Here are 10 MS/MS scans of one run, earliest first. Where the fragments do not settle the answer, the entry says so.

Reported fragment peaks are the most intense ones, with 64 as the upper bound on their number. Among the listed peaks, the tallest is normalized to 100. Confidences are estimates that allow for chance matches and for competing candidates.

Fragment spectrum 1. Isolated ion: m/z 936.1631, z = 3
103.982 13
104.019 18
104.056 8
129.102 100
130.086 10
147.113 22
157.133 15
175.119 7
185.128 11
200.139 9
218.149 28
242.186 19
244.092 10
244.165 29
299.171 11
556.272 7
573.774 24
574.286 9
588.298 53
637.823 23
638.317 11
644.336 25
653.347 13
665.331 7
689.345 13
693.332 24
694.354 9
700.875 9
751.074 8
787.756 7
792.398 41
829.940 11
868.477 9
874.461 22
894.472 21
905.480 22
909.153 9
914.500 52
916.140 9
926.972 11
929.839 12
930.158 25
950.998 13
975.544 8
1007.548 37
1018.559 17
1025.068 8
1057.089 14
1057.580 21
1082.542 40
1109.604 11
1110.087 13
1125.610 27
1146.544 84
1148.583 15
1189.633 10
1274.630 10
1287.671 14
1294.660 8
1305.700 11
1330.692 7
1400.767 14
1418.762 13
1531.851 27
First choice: ALNEQHVLLEGTLLKPNM[Oxidation]VTPGSEAK selected as M+1
Probability: 0.98
Identified fragments: y1 +K = 147.113, y2 +A = 218.149, y6 = 588.298, y7 +T = 689.345, y11 = 1146.544, y11++ = 573.774, y12 +K = 1274.630, y12++ = 637.823, y16++ = 829.940, y17++ +E = 894.472, y18++ +L = 950.998, y19++ +L = 1007.548, y20++ +V = 1057.089, y21++ +H = 1125.610, y22++ +Q = 1189.633, y24+++ +NE = 874.461, b2 +AL = 185.128, b3 +N = 299.171, b5 +EQ = 556.272, b6 +H = 693.332, b7 +V = 792.398, b8 +L = 905.480, b9 +L = 1018.559, b12++ +EGT = 653.347, b13 +L = 1418.762, b14 +L = 1531.851, b20++ = 1109.604, b24++ = 1294.660, y1-H2O = 129.102, y1-NH3 = 130.086, y2-H2O = 200.139, y11-CH4SO = 1082.542, y19-CH4SO++ = 975.544, b12-H2O = 1287.671, b12-H2O++ = 644.336, b13-H2O = 1400.767, b13-H2O++ = 700.875, a2 = 157.133, a6 = 665.331, prec-CH4SO+++ = 914.500, prec-H2O+++ = 929.839, prec-NH3+++ = 930.158, internal LK = 242.186, internal NE = 244.092

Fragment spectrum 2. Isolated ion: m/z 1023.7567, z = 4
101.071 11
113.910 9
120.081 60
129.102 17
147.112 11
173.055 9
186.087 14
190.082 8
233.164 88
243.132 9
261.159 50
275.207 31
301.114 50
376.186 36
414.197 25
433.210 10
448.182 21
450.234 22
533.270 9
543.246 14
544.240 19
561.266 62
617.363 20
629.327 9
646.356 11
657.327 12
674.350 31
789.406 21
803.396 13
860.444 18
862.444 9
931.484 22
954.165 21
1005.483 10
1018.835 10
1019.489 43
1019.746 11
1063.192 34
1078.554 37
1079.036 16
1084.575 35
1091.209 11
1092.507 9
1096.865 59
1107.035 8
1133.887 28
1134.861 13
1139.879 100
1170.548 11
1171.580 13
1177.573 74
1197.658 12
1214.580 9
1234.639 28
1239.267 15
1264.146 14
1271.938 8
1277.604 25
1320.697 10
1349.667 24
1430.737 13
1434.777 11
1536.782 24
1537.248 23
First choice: FLDGQIETDPDGYIITRPGTTHTNVDGVFAAGDVQDKK selected as M+1
Probability: 0.99
Identified fragments: y1 +K = 147.112, y2 +K = 275.207, y5 +VQD = 617.363, y7 +GD = 789.406, y8 +A = 860.444, y9 +A = 931.484, y10 +F = 1078.554, y12 +GV = 1234.639, y13 +D = 1349.667, y21++ = 1079.036, y24++ +ITR = 1264.146, y25++ +I = 1320.697, y27++ +GY = 1430.737, y27+++ = 954.165, y29++ +PD = 1536.782, y30+++ +D = 1063.192, y31+++ +T = 1096.865, y32+++ +E = 1139.879, y33+++ +I = 1177.573, y35+++ +GQ = 1239.267, y36+++ +D = 1277.604, b2 +FL = 261.159, b3 +D = 376.186, b4 +G = 433.210, b5 +Q = 561.266, b6 +I = 674.350, b7 +E = 803.396, b22++ = 1214.580, y1-H2O = 129.102, b5-H2O = 543.246, b5-NH3 = 544.240, b6-NH3 = 657.327, a2 = 233.164, a5 = 533.270, a6 = 646.356, internal DG = 173.055, internal GQ = 186.087, internal IE = 243.132, internal DGQ = 301.114, internal LDGQ = 414.197, Q immonium = 101.071, F immonium = 120.081

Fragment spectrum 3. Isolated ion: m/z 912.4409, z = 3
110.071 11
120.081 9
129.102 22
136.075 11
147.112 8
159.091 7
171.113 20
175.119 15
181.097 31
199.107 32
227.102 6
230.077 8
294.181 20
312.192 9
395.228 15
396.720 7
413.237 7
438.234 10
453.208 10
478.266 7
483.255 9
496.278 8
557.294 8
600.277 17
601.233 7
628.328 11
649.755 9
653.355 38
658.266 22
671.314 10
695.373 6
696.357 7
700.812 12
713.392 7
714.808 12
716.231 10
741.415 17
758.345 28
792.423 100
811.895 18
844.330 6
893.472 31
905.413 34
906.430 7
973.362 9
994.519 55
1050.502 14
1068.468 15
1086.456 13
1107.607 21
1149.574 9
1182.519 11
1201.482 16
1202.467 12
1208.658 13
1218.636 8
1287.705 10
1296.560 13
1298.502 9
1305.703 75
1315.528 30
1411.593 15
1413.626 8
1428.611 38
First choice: KVEDFGDGGAFPEVHVAQYPLDMGR selected as M+1
Probability: 0.45
Identified fragments: y1 +R = 175.119, y9 = 1050.502, y10 +V = 1149.574, b9 = 905.413, b9++ = 453.208, y6-NH3 = 671.314, prec-NH3+++ = 906.430, H immonium = 110.071, F immonium = 120.081, Y immonium = 136.075

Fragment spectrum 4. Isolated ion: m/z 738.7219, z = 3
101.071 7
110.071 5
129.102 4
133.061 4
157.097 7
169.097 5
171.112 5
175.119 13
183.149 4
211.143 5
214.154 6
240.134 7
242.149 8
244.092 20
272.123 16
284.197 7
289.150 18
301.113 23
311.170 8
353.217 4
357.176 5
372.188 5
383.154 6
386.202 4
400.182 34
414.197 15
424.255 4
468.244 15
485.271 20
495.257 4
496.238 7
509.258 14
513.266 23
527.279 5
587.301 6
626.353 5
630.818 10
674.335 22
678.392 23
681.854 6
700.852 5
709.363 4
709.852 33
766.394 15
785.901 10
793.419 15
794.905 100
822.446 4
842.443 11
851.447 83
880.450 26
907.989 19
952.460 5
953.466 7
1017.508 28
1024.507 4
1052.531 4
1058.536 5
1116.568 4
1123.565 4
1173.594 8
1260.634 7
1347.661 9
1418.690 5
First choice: VGDQIIGLASSGVHSN[Deamidated]GFSLVR
Probability: 0.99
Identified fragments: y1 +R = 175.119, y6 = 678.392, y7 +N[Deamidated] = 793.419, y8 +S = 880.450, y9 +H = 1017.508, y9++ = 509.258, y10 +V = 1116.568, y11 +G = 1173.594, y11++ = 587.301, y12 +S = 1260.634, y12++ = 630.818, y13 +S = 1347.661, y13++ = 674.335, y14 +A = 1418.690, y14++ = 709.852, y15++ +L = 766.394, y16++ +G = 794.905, y17++ +I = 851.447, y18++ +I = 907.989, b2 +VG = 157.097, b3 +D = 272.123, b4 +Q = 400.182, b5 +I = 513.266, b6 +I = 626.353, y14-H2O++ = 700.852, y16-H2O++ = 785.901, y17-H2O++ = 842.443, b4-NH3 = 383.154, b5-H2O = 495.257, b5-NH3 = 496.238, a2 = 129.102, a4 = 372.188, a5 = 485.271, internal IG = 171.112, internal QI-CO = 214.154, internal QI = 242.149, internal DQ = 244.092, internal IIG = 284.197, internal GDQ = 301.113, internal DQI = 357.176, internal GDQI = 414.197, Q immonium = 101.071, H immonium = 110.071

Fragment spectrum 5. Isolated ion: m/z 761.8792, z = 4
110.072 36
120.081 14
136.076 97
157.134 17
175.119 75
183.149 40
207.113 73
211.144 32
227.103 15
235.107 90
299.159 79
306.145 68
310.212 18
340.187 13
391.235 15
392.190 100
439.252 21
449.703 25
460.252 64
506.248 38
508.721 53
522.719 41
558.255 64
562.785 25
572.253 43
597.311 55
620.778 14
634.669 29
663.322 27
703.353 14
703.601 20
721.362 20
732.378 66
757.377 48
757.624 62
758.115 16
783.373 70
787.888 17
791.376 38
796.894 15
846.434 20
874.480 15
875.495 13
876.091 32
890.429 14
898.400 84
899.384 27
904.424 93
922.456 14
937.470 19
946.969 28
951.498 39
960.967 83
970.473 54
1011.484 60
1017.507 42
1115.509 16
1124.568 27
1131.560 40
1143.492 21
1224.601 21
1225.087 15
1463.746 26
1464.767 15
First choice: YAAISQDSGLVPIVEPEILLDGEHGIDR, carrying a calcium ion in place of two protons (+37.947 Da) at an undetermined site
Probability: 0.90
Identified fragments: y1 +R = 175.119, y4 +GID = 460.252, y5 +H = 597.311, y5++ = 299.159, y7 +GE = 783.373, y7++ = 392.190, y8 +D = 898.400, y8++ = 449.703, y9 +L = 1011.484, y9++ = 506.248, y10 +L = 1124.568, y10++ = 562.785, y13 +PEI = 1463.746, y13++ = 732.378, y14++ +E = 796.894, y15++ +V = 846.434, y17++ +PI = 951.498, y17+++ = 634.669, y24+++ = 876.091, y26+++ +AI = 937.470, y26++++ = 703.353, b2 +YA = 235.107, b3 +A = 306.145, b11 = 1143.492, y14-H2O++ = 787.888, a2 = 207.113, a11 = 1115.509, prec-H2O++++ = 757.377, prec-NH3++++ = 757.624, internal PI-CO = 183.149, internal PI = 211.144, internal EP = 227.103, internal LVP = 310.212, internal PEI = 340.187, internal PIVE = 439.252, H immonium = 110.072, Y immonium = 136.076, y26++++ isotope = 703.601

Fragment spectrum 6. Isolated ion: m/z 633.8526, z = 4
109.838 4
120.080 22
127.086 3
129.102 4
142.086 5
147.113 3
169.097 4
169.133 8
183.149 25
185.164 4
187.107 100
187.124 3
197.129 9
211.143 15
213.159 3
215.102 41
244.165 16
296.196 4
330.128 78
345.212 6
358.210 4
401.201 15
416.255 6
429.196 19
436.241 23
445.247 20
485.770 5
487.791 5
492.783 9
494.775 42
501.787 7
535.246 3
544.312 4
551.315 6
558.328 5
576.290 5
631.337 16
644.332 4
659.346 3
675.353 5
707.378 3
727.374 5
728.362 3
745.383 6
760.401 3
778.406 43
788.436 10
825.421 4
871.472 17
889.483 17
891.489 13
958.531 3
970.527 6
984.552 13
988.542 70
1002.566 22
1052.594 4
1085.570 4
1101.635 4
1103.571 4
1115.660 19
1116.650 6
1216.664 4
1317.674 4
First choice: DVDVPVVGGHAGITILPLFSQATPK selected as M+1
Probability: 0.99
Identified fragments: y1 +K = 147.113, y2 +P = 244.165, y3 +T = 345.212, y5 +QA = 544.312, y6 +S = 631.337, y7 +F = 778.406, y8 +L = 891.489, y9 +P = 988.542, y9++ = 494.775, y10 +L = 1101.635, y10++ = 551.315, b2 +DV = 215.102, b3 +D = 330.128, b4 +V = 429.196, b14 = 1317.674, b14++ = 659.346, y1-H2O = 129.102, y7-H2O = 760.401, y9-H2O = 970.527, y9-H2O++ = 485.770, b22-NH3++ = 1085.570, a2 = 187.107, a4 = 401.201, internal VP-CO = 169.133, internal LP-CO = 183.149, internal VP = 197.129, internal LP = 211.143, internal VPV = 296.196, internal PLF = 358.210, F immonium = 120.080

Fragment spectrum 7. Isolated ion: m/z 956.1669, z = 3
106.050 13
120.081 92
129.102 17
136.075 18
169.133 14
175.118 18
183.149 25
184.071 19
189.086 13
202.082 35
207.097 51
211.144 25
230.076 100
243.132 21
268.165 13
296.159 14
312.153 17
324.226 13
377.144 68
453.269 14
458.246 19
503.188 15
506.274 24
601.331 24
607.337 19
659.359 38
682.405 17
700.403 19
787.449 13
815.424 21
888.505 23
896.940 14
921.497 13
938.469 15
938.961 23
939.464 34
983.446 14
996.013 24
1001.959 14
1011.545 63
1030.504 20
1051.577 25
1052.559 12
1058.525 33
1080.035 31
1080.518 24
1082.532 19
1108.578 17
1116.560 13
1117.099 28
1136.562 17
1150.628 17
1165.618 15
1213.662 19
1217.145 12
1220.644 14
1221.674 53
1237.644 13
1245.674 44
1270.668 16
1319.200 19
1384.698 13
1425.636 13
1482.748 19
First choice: NDFGSIDILVHSLANGPEVTKPLLETS
Probability: 0.90
Identified fragments: y1 +S = 106.050, y2 +T = 207.097, y6 = 659.359, y7 +K = 787.449, y8 +T = 888.505, y11 +PEV = 1213.662, y11++ = 607.337, y12 +G = 1270.668, y21++ = 1117.099, y23++ +SI = 1217.145, y24++ +G = 1245.674, y25++ +F = 1319.200, b2 +ND = 230.076, b3 +F = 377.144, b14 = 1482.748, y2-H2O = 189.086, y21-NH3++ = 1108.578, b5-H2O = 503.188, a2 = 202.082, internal PL-CO = 183.149, internal PL = 211.144, internal LE = 243.132, internal PLL = 324.226, internal PLLE = 453.269, F immonium = 120.081

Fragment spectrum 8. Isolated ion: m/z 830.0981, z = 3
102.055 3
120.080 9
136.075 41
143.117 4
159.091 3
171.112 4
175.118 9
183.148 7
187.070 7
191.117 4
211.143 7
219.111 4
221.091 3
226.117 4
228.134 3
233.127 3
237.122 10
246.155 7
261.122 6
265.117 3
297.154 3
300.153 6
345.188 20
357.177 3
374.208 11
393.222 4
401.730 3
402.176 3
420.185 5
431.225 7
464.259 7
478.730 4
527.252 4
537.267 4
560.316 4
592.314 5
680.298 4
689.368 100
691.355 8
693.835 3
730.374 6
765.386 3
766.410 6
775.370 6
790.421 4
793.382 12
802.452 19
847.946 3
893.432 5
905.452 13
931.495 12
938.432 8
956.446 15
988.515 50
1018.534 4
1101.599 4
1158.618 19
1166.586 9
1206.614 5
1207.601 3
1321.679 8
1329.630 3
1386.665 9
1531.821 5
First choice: FAGGSPYIYPLYGLGELPQAFAR selected as M+1
Probability: 0.99
Identified fragments: y1 +R = 175.118, y2 +A = 246.155, y3 +F = 393.222, y4 +A = 464.259, y5 +Q = 592.314, y6 +P = 689.368, y6++ = 345.188, y7 +L = 802.452, y7++ = 401.730, y8 +E = 931.495, y9 +G = 988.515, y10 +L = 1101.599, y11 +G = 1158.618, y12 +Y = 1321.679, y14 +PL = 1531.821, y14++ = 766.410, y15++ +Y = 847.946, b2 +FA = 219.111, b5 +GGS = 420.185, b7 +PY = 680.298, b8 +I = 793.382, b9 +Y = 956.446, b11 +PL = 1166.586, b13 +YG = 1386.665, b5-H2O = 402.176, b8-H2O = 775.370, b9-H2O = 938.432, a2 = 191.117, a8 = 765.386, internal GL-CO = 143.117, internal GL = 171.112, internal PL-CO = 183.148, internal GE = 187.070, internal PL = 211.143, internal YG = 221.091, internal PQ = 226.117, internal GLG = 228.134, internal PY-CO = 233.127, internal PY = 261.122, internal PQA = 297.154, internal LGE = 300.153, internal GLGE = 357.177, internal PYI = 374.208, internal PLYG = 431.225, internal PYIY = 537.267, E immonium = 102.055, F immonium = 120.080, Y immonium = 136.075

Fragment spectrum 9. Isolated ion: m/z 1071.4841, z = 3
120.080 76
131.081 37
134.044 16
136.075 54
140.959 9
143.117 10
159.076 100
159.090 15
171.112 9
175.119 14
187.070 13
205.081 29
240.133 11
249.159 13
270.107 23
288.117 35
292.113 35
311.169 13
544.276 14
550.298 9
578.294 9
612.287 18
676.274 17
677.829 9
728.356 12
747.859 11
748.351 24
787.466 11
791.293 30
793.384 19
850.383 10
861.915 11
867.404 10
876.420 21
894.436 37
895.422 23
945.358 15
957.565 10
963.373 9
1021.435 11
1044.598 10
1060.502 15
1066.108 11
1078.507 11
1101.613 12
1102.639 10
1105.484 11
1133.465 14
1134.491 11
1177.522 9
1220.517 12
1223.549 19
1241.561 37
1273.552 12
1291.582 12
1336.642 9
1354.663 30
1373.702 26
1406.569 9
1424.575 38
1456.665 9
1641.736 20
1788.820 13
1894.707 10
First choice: YLGPFSGATPSYLTGEFPGDYGWDTAGLSAD
Probability: 0.90
Identified fragments: y1 +D = 134.044, y2 +A = 205.081, y3 +S = 292.113, y14 = 1424.575, b5 = 578.294, b8 +SGA = 793.384, b9 +T = 894.436, b11 +PS = 1078.507, b12 +Y = 1241.561, b13 +L = 1354.663, b17 = 1788.820, y2-H2O = 187.070, y14-H2O = 1406.569, b9-H2O = 876.420, b11-H2O = 1060.502, b12-H2O = 1223.549, b13-H2O = 1336.642, a2 = 249.159, a5 = 550.298, internal TG-CO = 131.081, internal LG-CO = 143.117, internal TG = 159.076, internal LG = 171.112, internal PGD = 270.107, internal TGE = 288.117, internal PGDYGW = 676.274, F immonium = 120.080, Y immonium = 136.075, W immonium = 159.090

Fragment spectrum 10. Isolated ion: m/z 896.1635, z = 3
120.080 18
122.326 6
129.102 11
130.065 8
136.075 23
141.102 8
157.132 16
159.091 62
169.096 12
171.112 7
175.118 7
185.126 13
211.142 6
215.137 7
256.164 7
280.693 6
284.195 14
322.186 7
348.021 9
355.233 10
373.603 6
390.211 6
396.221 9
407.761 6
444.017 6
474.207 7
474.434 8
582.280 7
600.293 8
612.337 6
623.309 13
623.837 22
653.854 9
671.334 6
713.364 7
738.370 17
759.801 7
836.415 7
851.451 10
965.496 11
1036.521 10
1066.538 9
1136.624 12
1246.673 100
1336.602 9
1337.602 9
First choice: ALASAGAEILVGTWVPALNIFESSLR selected as M+1
Probability: 0.90
Identified fragments: y1 +R = 175.118, y6 = 738.370, y7 +I = 851.451, y8 +N = 965.496, y11 +PAL = 1246.673, y11++ = 623.837, y21++ = 1136.624, b2 +AL = 185.126, b3 +A = 256.164, b8 = 671.334, b5-H2O = 396.221, a2 = 157.132, internal PA-CO = 141.102, internal PA = 169.096, F immonium = 120.080, W immonium = 159.091

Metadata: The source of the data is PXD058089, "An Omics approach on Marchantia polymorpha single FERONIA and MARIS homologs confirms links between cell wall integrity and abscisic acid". Origin (species): Marchantia polymorpha. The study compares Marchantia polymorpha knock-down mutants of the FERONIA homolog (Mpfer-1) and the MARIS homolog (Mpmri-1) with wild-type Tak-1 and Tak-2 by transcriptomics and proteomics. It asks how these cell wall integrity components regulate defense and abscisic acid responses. Sample details: run type: fraction series; material: thallus with rhizoids; pooled conditions: Tak-1, Tak-2, Mpfer-1, Mpmri-1; extract: strong cation exchange fractionation; fraction: SCX fraction 8. The proteins had been digested by trypsin. Instrument: Q Exactive Plus (fragmentation by HCD).